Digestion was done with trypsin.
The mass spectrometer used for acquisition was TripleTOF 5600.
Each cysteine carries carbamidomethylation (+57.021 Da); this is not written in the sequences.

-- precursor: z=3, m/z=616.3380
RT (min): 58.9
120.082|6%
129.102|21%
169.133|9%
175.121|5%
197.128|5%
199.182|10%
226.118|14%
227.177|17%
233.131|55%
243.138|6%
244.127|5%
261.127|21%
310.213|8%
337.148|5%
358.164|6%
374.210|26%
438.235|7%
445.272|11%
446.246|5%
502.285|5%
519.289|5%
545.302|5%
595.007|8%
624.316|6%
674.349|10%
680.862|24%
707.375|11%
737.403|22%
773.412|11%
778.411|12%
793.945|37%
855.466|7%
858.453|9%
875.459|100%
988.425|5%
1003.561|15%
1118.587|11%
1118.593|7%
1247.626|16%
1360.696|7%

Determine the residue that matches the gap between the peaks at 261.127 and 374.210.
Here the gap is 113.083, a match for leucine or isoleucine (L/I) with its residue mass of 113.084.

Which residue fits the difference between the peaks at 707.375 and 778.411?
The gap comes to 71.036. The residue that fits is alanine (A), residue mass 71.037.

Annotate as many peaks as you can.
445.272 y4; 707.375 y6; 778.411 y7; 875.459 y8; 438.235 y8++; 1003.561 y9; 502.285 y9++; 1118.587 y10; 1247.626 y11; 624.316 y11++; 1360.696 y12; 680.862 y12++; 737.403 y13++; 793.945 y14++; 261.127 b2; 374.210 b3; 129.102 y1-H2O; 197.128 b2-CH4SO; 310.213 b3-CH4SO; 233.131 a2; 595.007 precursor-CH4SO+++; 199.182 int. II-CO; 227.177 int. II; 244.127 int. DK; 358.164 int. IED; 120.082 imm(F)

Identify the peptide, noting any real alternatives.
M(ox)IIIIEDKPAFDNALK (prob. 0.99)

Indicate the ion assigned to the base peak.
m/z 875.459 is assigned as y8, that is, the last 8 residues (PAFDNALK), charge 1+.

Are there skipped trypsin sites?
No site was missed.

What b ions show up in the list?
b2 and b3.

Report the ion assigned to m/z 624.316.
mz=624.316; ion=y11++; description=the last 11 residues (EDKPAFDNALK), charge 2+